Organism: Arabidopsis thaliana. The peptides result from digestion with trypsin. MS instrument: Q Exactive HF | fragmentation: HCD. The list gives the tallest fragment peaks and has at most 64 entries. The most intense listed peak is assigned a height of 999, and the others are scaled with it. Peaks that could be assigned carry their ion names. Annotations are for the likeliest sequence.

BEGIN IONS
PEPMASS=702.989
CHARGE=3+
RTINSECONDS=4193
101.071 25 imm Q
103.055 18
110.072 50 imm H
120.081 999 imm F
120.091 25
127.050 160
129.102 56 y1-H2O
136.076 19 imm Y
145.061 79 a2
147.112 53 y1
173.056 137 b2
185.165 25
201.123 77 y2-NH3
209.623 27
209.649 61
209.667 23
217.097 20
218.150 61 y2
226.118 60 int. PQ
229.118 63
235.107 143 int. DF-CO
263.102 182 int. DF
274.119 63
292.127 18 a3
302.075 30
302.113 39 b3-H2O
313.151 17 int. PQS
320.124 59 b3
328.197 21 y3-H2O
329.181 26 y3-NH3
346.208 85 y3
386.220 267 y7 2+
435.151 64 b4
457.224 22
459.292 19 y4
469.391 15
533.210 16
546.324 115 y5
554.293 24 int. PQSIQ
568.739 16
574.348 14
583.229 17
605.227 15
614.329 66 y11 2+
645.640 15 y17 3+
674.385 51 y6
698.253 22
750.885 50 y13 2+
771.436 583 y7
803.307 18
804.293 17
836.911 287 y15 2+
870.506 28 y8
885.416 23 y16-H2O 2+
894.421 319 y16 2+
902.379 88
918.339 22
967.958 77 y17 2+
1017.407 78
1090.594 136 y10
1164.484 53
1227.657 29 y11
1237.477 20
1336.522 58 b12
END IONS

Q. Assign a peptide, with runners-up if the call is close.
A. GDFDGDC[Carbamidomethyl]LHGYVPQSIQAK (very strong)